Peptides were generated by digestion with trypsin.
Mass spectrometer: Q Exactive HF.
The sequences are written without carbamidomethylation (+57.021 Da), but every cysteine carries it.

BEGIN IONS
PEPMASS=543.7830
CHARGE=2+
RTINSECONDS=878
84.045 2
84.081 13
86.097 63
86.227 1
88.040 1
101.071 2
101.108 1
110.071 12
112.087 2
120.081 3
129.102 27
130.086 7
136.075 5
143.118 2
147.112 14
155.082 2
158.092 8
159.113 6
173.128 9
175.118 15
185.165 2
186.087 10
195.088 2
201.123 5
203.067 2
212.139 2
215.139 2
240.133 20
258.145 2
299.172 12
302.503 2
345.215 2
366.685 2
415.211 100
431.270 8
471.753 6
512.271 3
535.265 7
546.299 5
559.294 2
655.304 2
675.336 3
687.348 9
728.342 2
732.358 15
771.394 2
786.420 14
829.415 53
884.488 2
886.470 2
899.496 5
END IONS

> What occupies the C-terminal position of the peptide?
Residue: arginine (R).

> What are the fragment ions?
y(1)	175.118
y(4)	431.270
y(5)	546.299
y(6)	675.336
y(7)	732.358
y(7)^2	366.685
y(8)	829.415
y(8)^2	415.211
y(9)^2	471.753
b(3)	258.145
y(1)-NH3	158.092
b(3)-H2O	240.133
precursor-NH3^2	535.265
int(PG)	155.082
int(SL-CO)	173.128
int(SL)	201.123
immonium E-H2O	84.045
immonium K-NH3	84.081
immonium L/I	86.097
immonium D	88.040
immonium K	101.108
immonium R-NH3	112.087

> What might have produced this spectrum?
1. GSLPGEDAGKR (confidence 99%)
Likely also present: NAIVQQQQR [z=2] - b(2) 186.087, b(3) 299.172, y(4) 559.294, y(5) 687.348, y(6) 786.420